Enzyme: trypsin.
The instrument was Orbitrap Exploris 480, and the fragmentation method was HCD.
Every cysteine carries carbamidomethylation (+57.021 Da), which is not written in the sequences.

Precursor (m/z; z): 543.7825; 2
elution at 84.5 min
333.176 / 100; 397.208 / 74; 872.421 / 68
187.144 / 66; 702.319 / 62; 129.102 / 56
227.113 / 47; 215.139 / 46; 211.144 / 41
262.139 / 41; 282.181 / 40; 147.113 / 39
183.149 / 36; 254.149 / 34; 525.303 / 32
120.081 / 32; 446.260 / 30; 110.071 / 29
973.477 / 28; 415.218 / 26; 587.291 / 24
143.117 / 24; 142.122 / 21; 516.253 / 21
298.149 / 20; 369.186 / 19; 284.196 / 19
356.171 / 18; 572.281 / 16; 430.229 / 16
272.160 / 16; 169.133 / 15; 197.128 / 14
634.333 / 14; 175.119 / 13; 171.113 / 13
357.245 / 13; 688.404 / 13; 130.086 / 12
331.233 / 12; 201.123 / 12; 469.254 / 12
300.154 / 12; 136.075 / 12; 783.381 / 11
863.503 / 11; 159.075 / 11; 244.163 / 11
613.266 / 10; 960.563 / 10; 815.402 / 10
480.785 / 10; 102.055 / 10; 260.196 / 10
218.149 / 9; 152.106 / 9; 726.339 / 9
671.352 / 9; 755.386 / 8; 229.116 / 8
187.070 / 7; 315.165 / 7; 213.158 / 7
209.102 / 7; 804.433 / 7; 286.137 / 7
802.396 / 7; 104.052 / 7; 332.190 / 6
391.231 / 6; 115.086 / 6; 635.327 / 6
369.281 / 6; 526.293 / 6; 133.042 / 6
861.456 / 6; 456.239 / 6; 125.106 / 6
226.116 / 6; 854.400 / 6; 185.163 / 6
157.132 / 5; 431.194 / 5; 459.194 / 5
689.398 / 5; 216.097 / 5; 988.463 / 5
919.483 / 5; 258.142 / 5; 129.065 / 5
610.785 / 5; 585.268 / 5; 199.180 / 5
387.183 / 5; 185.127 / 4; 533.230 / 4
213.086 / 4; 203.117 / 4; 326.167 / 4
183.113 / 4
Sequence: LTGIDAFAAHA
Confidence: 99%
Mods: none
Calculated mass: 1085.5506 Da
Bond coverage: 9 of 10
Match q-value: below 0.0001
Protein's organism: Rhizobium johnstonii
Observed mass: 1085.550 Da
Stretches of unproven order: H10-A11
Peaks accounted for: 872.421 = y9; 187.144 = a2; 702.319 = y7; 227.113 = y2; 215.139 = b2; 254.149 = b3-H2O; 120.081 = imm(F); 110.071 = imm(H); 973.477 = y10; 587.291 = y6; 516.253 = y5; 298.149 = y3; 369.186 = y4; 272.160 = b3; 197.128 = b2-H2O; 300.154 = int(IDA); 244.163 = a3; 815.402 = y8; 209.102 = y2-H2O; 286.137 = int(GID); 387.183 = int(TGID)